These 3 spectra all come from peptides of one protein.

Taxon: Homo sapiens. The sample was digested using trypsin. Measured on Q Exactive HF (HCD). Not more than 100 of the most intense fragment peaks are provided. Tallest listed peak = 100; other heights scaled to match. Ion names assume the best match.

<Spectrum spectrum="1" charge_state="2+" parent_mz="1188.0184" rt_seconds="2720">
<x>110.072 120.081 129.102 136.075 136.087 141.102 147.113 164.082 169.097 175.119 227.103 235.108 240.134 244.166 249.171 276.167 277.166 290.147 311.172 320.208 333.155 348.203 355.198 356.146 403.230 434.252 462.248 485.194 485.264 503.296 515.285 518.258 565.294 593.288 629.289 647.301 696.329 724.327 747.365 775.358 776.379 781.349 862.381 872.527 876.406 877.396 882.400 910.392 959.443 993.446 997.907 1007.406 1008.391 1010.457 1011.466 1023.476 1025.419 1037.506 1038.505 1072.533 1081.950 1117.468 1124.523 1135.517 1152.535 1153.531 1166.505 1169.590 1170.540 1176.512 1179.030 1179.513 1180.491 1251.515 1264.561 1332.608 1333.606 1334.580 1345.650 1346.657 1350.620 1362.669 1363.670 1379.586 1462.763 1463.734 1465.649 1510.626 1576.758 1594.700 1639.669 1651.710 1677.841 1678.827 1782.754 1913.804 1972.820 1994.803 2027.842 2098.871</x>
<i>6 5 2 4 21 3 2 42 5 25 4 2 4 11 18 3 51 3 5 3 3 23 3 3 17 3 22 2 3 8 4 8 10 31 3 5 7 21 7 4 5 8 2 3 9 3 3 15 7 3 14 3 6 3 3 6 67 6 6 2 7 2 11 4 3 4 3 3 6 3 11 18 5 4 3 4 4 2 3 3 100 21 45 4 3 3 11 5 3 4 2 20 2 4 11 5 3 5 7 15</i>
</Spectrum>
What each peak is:
175.119 → y1
290.147 → y2
403.230 → y3
518.258 → y4
647.301 → y5
775.358 → y6
876.406 → y7
1023.476 → y8
1124.523 → y9
1350.620 → y11
1465.649 → y12
1594.700 → y13
1651.710 → y14
1782.754 → y15
1913.804 → y16
2027.842 → y17
2098.871 → y18
164.082 → b1
277.166 → b2
348.203 → b3
462.248 → b4
593.288 → b5
724.327 → b6
781.349 → b7
910.392 → b8
1025.419 → b9
1251.515 → b11
1972.820 → b17
629.289 → y5-H2O
1332.608 → y11-H2O
1007.406 → b9-H2O
1008.391 → b9-NH3
136.087 → a1
249.171 → a2
320.208 → a3
434.252 → a4
565.294 → a5
696.329 → a6
882.400 → a8
1179.513 → p-NH3 2+
227.103 → internal PE
110.072 → immonium H
120.081 → immonium F
1333.606 → y11-H2O isotope
Peptide call: [Delta:H(2)C(2)]-HLANMMGEDPETFTQEDIDR
Match probability: 0.85

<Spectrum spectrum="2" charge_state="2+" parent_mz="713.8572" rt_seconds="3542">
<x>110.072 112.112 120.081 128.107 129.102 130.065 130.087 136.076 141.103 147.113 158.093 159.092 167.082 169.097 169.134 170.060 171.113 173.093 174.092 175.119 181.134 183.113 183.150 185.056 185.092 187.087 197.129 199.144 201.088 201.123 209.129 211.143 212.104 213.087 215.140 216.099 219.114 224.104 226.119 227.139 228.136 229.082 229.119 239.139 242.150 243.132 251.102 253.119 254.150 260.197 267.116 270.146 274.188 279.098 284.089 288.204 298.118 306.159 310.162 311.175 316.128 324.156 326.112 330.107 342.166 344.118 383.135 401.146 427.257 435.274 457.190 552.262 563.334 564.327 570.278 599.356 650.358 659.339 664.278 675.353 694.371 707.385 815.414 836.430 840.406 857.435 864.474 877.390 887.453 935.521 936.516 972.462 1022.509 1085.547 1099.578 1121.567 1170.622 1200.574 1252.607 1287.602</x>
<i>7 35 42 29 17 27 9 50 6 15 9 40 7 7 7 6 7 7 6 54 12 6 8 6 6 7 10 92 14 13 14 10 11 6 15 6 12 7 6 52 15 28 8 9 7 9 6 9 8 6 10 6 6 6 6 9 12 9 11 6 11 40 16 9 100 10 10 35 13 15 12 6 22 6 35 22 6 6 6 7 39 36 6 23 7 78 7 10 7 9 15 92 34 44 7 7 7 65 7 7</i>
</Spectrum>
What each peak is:
175.119 → y1
288.204 → y2
435.274 → y3
563.334 → y4
694.371 → y5
857.435 → y6
972.462 → y7
1085.547 → y8
1200.574 → y9
1287.602 → y10
227.139 → b2
342.166 → b3
570.278 → b5
158.093 → y1-NH3
840.406 → y6-NH3
209.129 → b2-H2O
324.156 → b3-H2O
552.262 → b5-H2O
112.112 → a1
199.144 → a2
201.123 → internal DL-CO
229.119 → internal DL
251.102 → internal DY-CO
279.098 → internal DY
120.081 → immonium F
136.076 → immonium Y
Peptide call: [Delta:H(2)C(2)]-LSDLDYMQFIR
Match probability: 0.85

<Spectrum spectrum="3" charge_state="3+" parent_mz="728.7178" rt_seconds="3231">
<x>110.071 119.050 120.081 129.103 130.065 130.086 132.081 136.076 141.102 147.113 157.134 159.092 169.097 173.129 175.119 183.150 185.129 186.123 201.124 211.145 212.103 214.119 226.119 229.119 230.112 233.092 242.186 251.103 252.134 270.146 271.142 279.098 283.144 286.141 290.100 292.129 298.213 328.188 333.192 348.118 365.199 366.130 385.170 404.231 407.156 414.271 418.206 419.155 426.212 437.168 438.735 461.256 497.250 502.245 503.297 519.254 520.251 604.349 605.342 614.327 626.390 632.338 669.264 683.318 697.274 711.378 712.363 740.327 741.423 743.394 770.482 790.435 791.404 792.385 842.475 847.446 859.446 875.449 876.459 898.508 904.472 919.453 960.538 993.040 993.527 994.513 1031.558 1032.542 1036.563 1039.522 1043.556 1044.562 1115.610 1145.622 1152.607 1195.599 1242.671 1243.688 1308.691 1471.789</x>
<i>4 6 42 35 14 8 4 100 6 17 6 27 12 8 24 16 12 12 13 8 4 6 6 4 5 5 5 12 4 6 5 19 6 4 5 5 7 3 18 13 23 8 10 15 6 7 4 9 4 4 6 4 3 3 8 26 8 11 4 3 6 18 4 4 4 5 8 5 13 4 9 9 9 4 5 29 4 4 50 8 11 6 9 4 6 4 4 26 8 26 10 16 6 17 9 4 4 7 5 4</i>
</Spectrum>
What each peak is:
175.119 → y1
418.206 → y3
519.254 → y4
632.338 → y5
365.199 → y6 2+
876.459 → y7
438.735 → y7 2+
1039.522 → y8
1152.607 → y9
242.186 → b2
626.390 → b6
741.423 → b7
904.472 → b8
1032.542 → b9
1145.622 → b10
1308.691 → b11
614.327 → y5-H2O
711.378 → y6-H2O
712.363 → y6-NH3
183.150 → internal PI-CO
201.124 → internal ID-CO
211.145 → internal PI
212.103 → internal TQ-H2O
229.119 → internal ID
230.112 → internal TQ
251.103 → internal DY-CO
279.098 → internal DY
286.141 → internal N[Deamidated]GI
292.129 → internal YQ
407.156 → internal DYQ
120.081 → immonium F
136.076 → immonium Y
Peptide call: IKVN[Deamidated]GIDYQLYFPITQDR
Match probability: 0.95

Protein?
Small ribosomal subunit protein uS9m (MRPS9, P82933).

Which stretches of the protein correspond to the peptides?
HLANMMGEDPETFTQEDIDR (87-106), LSDLDYMQFIR (213-223), IKVNGIDYQLYFPITQDR (293-310).

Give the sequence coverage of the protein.
12% of the protein: 49 of 396 residues.